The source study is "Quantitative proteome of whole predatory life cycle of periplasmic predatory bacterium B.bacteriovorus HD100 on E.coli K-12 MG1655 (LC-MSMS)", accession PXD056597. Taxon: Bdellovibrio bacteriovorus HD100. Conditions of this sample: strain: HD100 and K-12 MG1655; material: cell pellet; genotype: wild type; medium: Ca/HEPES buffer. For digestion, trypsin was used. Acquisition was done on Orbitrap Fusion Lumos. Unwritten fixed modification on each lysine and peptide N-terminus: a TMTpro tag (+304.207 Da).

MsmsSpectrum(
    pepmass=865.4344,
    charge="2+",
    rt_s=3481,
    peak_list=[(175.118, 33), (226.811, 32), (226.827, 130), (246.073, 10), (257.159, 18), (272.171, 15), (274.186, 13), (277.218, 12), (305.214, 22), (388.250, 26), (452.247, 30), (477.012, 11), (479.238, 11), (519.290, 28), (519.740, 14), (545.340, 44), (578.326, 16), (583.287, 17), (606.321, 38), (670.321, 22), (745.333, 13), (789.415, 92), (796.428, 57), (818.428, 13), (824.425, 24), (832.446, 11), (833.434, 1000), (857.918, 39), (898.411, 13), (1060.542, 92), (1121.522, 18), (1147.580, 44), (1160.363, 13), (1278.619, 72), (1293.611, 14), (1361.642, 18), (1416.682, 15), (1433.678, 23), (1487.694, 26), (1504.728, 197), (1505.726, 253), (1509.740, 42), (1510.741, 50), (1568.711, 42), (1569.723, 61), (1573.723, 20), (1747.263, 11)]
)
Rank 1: M[+15.9949]MSPMSAEATVVR
Probability correct: 0.90
Theoretical neutral mass: 1728.8533 Da | Mass error: +0.5 ppm | Protein match: Lon protease (lon, Q6MH16) | Species: Bdellovibrio bacteriovorus | Residues whose order the peaks leave open: P4-M5, S6-E8, A9-V11
Fragment matches:
175.118 → y1
274.186 → y2
545.340 → y5
832.446 → y8
1060.542 → y10
1147.580 → y11
1278.619 → y12
452.247 → b1
583.287 → b2
670.321 → b3
898.411 → b5
257.159 → y2-NH3
519.290 → b2-CH4SO
606.321 → b3-CH4SO
1121.522 → b8-CH4SO
1293.611 → b10-CH4SO
833.434 → precursor-CH4SO++
305.214 → whole tag